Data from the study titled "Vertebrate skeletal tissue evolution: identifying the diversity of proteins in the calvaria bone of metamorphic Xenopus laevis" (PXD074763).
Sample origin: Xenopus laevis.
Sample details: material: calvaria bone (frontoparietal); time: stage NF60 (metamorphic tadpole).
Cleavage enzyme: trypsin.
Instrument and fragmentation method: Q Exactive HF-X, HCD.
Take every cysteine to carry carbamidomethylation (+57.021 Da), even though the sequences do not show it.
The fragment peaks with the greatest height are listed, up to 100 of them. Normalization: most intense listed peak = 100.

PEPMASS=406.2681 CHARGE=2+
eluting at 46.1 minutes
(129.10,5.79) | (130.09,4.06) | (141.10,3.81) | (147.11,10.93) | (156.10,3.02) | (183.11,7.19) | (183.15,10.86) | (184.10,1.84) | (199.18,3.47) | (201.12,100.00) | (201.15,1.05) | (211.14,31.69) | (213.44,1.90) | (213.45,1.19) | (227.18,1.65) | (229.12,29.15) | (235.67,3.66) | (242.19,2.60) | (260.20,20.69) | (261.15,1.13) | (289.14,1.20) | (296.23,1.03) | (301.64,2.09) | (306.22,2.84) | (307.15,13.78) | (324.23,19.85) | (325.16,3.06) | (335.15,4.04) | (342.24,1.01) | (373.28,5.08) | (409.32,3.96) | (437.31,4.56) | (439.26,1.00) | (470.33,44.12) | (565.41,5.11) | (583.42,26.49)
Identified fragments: y1 +K 147.11 | y2 +I 260.20 | y3 +L 373.28 | y4 +P 470.33 | y4(2+) 235.67 | y5 +L 583.42 | b2 +DL 229.12 | b4 +LP 439.26 | y1-H2O 129.10 | y1-NH3 130.09 | y2-H2O 242.19 | a2 201.12 | int LP-CO 183.15 | int LL-CO 199.18 | int LP 211.14 | int LL 227.18 | int LLP 324.23 | int LLPL 437.31
First choice: DLLPLIK [low, 50%]; alternatively DLLPIIK [low, 50%]
Neutral mass: 810.522 Da